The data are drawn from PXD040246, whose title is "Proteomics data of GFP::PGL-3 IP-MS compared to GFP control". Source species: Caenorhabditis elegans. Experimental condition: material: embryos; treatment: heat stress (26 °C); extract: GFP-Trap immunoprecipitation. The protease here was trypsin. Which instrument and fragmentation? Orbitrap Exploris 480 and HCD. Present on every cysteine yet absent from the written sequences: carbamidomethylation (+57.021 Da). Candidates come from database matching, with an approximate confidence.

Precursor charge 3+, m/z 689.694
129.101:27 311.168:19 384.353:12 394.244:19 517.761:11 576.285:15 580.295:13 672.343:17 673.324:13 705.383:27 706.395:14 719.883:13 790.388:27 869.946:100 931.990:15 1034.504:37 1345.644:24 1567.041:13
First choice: ISQPPAKPVDPFDVQWSR
Assignment confidence: 90%
Mods: none; Calculated monoisotopic mass: 2066.0585 Da; Share of listed intensity explained: 70%; Backbone bonds with an ion: 5 of 17; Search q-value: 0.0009; Source protein: Numb-related protein 1 (num-1, Q9XTY6); Protein positions: 569-586; Protein's organism: Caenorhabditis elegans; Residues the ladder does not order: I1-Q3, P4-K7, P8-D10, P11-F12, D13-V14, Q15-R18
Peaks accounted for:
y15 2+	869.946
y8	1034.504
y6	790.388
b7-NH3	705.383
y11	1345.644
b3-H2O	311.168
int. PPAK	394.244
y4	576.285
y11 2+	673.324
y8 2+	517.761